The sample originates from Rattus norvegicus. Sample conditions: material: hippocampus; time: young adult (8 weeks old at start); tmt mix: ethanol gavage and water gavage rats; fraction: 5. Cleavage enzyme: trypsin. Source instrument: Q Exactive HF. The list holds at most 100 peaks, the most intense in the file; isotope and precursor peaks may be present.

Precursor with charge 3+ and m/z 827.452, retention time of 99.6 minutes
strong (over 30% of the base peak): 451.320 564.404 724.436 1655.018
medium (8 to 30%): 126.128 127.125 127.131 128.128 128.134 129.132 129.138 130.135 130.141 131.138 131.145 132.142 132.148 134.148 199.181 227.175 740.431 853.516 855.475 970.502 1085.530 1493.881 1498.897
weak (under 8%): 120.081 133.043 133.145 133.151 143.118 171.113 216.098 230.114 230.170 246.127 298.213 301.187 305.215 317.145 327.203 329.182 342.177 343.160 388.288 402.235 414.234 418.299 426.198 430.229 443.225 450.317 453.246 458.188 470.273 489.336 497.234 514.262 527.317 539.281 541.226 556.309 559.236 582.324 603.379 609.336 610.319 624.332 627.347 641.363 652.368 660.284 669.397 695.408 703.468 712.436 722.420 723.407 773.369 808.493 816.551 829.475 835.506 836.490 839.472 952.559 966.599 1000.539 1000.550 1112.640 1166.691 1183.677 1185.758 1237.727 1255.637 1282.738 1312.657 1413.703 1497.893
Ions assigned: 126.128 is tag reporter, 127.125 is tag reporter, 127.131 is tag reporter, 128.128 is tag reporter, 128.134 is tag reporter, 129.132 is tag reporter, 129.138 is tag reporter, 130.135 is tag reporter, 130.141 is tag reporter, 131.138 is tag reporter, 131.145 is tag reporter, 132.142 is tag reporter, 132.148 is tag reporter, 133.043 is imm. C(cam), 133.145 is tag reporter, 133.151 is tag reporter, 134.148 is tag reporter, 143.118 is int. GI-CO, 171.113 is int. GI, 199.181 is a2, 216.098 is int. TGG, 227.175 is b2, 230.114 is int. ATG, 298.213 is b3, 305.215 is tag ion, 317.145 is int. TTGG, 327.203 is int. NVI, 329.182 is int. TGGI, 342.177 is int. GANV, 343.160 is int. GGID, 451.320 is y1, 527.317 is b6, 564.404 is y2, 624.332 is b7-NH3, 641.363 is b7, 712.436 is a8, 722.420 is b8-H2O, 723.407 is b8-NH3, 724.436 is y3, 740.431 is b8, 835.506 is b9-H2O, 836.490 is b9-NH3, 853.516 is b9, 855.475 is y4, 966.599 is b10, 970.502 is y5, 1085.530 is y6, 1255.637 is y8, 1282.738 is b14, 1312.657 is y9, 1413.703 is y10
Interpretation: ILATGANVILTTGGIDDMC[Carbamidomethyl]LK[TMTpro], 99%
PTMs: carbamidomethylation on C19 and a TMTpro tag on K21 | Chemical formula: C101[13C]7H187N25[15N]2O34S2 | Calculated monoisotopic mass: 2479.3351 Da | Intensity explained: 63% | Backbone bonds with an ion: 17 of 20 | Organism: Rattus norvegicus | Observed mass: 2479.334 Da | Order not shown by the fragments: T4-A6